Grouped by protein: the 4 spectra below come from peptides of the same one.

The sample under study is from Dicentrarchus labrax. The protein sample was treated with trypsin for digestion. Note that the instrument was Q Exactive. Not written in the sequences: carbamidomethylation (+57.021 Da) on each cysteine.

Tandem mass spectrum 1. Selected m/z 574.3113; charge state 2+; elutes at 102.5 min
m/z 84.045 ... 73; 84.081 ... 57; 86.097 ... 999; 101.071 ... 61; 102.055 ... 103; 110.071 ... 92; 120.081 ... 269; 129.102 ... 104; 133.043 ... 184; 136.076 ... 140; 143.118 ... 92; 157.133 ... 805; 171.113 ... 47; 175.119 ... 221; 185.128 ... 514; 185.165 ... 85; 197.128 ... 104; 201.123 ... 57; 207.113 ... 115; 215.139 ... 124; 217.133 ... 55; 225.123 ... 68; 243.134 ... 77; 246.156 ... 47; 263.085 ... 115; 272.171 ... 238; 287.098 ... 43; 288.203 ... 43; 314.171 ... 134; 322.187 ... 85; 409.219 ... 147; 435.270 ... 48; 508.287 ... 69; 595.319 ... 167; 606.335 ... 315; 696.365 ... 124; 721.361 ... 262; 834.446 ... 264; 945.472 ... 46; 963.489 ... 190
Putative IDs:
#1 ALELDGNLFR (99%)
Peak identities:
m/z 86.097: L/I immonium
m/z 157.133: a2
m/z 185.128: b2
m/z 606.335: y5
m/z 120.081: F immonium
m/z 834.446: y7
m/z 721.361: y6
m/z 175.119: y1
m/z 963.489: y8
m/z 314.171: b3
m/z 215.139: internal LE-CO
m/z 102.055: E immonium
m/z 322.187: y2
m/z 243.134: internal LE
m/z 84.045: E-H2O immonium
m/z 225.123: internal LE-H2O
m/z 435.270: y3
m/z 945.472: y8-H2O
m/z 287.098: internal DGN

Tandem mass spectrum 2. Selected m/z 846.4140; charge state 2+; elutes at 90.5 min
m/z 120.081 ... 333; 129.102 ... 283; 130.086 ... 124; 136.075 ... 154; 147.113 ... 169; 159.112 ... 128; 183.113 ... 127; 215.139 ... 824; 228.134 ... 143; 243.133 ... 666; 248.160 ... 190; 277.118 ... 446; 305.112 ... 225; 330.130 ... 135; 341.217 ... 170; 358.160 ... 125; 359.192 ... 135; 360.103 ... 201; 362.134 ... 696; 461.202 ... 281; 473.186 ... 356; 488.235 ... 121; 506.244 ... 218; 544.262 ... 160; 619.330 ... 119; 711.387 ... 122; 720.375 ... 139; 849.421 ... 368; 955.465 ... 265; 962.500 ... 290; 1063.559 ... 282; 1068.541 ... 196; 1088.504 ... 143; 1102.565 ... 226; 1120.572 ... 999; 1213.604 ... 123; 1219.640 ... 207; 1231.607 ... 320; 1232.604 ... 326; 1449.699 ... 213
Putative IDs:
#1 LEDDVGTIETLEETK (99%)
Peak identities:
m/z 1120.572: y10
m/z 215.139: a2
m/z 243.133: b2
m/z 849.421: y7
m/z 473.186: b4
m/z 962.500: y8
m/z 129.102: y1-H2O
m/z 1063.559: y9
m/z 1102.565: y10-H2O
m/z 506.244: y4
m/z 1449.699: y13
m/z 1219.640: y11
m/z 360.103: internal EDD
m/z 248.160: y2
m/z 147.113: y1
m/z 720.375: y6
m/z 330.130: internal DDV
m/z 359.192: y3-H2O
m/z 358.160: b3
m/z 130.086: y1-NH3
m/z 488.235: y4-H2O
m/z 619.330: y5

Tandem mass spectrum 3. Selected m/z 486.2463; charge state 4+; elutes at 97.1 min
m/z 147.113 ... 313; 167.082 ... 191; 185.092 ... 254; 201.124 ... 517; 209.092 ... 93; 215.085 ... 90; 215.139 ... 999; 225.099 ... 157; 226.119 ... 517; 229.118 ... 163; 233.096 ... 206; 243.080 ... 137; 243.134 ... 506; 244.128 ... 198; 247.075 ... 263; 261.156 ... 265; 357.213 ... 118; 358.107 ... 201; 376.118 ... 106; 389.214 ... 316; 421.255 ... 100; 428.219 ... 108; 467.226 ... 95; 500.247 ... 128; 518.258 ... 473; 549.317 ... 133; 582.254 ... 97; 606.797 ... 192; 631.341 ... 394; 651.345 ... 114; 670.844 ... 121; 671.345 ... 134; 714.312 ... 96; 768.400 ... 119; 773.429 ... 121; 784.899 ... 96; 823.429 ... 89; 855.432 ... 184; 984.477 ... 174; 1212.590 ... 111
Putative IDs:
#1 LEMDLKDIESHIEGANK (99%)
Peak identities:
m/z 215.139: a2
m/z 201.124: internal DL-CO
m/z 243.134: b2
m/z 518.258: y5
m/z 631.341: y6
m/z 389.214: y4
m/z 147.113: y1
m/z 261.156: y2
m/z 247.075: internal MD
m/z 358.107: internal EMD-H2O
m/z 244.128: y2-NH3
m/z 606.797: y11++
m/z 855.432: y8
m/z 984.477: y9
m/z 229.118: internal DL
m/z 225.099: internal SH
m/z 671.345: y12++ M+1
m/z 500.247: y5-H2O
m/z 670.844: y12++
m/z 768.400: y7
m/z 357.213: internal DLK
m/z 1212.590: y11
m/z 428.219: y8++
m/z 376.118: internal EMD
m/z 784.899: y14++
m/z 467.226: internal IESH

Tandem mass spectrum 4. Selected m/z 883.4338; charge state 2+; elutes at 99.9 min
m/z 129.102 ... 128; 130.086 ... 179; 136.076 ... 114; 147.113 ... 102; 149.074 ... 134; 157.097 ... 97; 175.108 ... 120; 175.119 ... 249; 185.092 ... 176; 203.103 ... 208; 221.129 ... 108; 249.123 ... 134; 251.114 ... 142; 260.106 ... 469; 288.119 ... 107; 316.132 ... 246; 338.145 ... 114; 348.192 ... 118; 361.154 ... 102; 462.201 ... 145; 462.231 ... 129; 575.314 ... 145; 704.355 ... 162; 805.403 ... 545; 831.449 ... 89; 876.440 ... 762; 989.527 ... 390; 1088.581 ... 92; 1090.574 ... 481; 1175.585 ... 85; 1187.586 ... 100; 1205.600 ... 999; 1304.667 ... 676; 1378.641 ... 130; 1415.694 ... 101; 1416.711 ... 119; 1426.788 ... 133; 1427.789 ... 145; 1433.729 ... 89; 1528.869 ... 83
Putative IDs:
#1 TTMQVDTLATELSAER (99%)
Peak identities:
m/z 1205.600: y11
m/z 876.440: y8
m/z 1304.667: y12
m/z 805.403: y7
m/z 1090.574: y10
m/z 260.106: internal MQ
m/z 989.527: y9
m/z 175.119: y1
m/z 316.132: b3-H2O
m/z 203.103: b2
m/z 185.092: b2-H2O
m/z 704.355: y6
m/z 462.201: b4
m/z 575.314: y5
m/z 462.231: y4
m/z 175.108: a2
m/z 288.119: internal SAE
m/z 361.154: internal TMQ
m/z 1415.694: y13-NH3
m/z 1187.586: y11-H2O

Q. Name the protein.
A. Myosin-10 (LOC127356306, A0A8C4I0B1).